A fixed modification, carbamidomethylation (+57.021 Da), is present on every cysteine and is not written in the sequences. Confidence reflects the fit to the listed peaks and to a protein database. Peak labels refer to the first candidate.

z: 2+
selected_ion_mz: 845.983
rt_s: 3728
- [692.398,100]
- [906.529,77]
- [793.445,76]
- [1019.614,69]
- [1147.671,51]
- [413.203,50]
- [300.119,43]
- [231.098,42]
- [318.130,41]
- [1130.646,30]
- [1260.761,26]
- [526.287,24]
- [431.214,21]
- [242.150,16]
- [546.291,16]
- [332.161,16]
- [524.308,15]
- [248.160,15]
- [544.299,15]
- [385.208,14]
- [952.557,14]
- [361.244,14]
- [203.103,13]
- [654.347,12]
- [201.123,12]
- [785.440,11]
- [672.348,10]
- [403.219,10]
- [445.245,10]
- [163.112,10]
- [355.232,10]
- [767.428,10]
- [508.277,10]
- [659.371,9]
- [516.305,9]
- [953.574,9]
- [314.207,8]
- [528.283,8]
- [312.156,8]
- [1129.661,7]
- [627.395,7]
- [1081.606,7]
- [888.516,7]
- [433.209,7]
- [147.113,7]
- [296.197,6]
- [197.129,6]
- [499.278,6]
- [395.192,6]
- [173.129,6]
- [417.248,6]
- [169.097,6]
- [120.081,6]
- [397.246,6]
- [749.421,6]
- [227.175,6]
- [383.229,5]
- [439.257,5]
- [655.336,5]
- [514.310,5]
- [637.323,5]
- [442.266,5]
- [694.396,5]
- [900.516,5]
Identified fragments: 147.113 y1, 248.160 y2, 361.244 y3, 524.308 y4, 692.398 y6, 793.445 y7, 906.529 y8, 1019.614 y9, 1147.671 y10, 1260.761 y11, 231.098 b2, 318.130 b3, 431.214 b4, 544.299 b5, 785.440 b7, 888.516 y8-H2O, 1129.661 y10-H2O, 1130.646 y10-NH3, 300.119 b3-H2O, 413.203 b4-H2O, 526.287 b5-H2O, 654.347 b6-H2O, 655.336 b6-NH3, 767.428 b7-H2O, 203.103 a2, 403.219 a4, 516.305 a5, 169.097 int(PA), 173.129 int(SL-CO), 201.123 int(SL), 227.175 int(LL), 242.150 int(LQ), 296.197 int(SLL-H2O), 314.207 int(SLL), 332.161 int(PAY), 355.232 int(LLQ), 383.229 int(LTPA), 433.209 int(TPAY), 442.266 int(SLLQ), 445.245 int(PAYI), 546.291 int(PAYIT)
Interpretation: TESLLQLLTPAYITK
Assignment confidence: 99%
Other possibilities: none close
PTMs: none
Formula: C78H131N17O24
Calculated monoisotopic mass: 1689.9553 Da
Share of listed intensity explained: 84%
Bond coverage: 12 of 14
Source protein: Sentrin-specific protease 8 (SENP8, Q96LD8)
Organism: Homo sapiens
Neutral mass: 1689.951 Da
Stretches of unproven order: T1-E2, P10-A11

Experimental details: The sample comes from Homo sapiens. MS/MS fragmentation: HCD.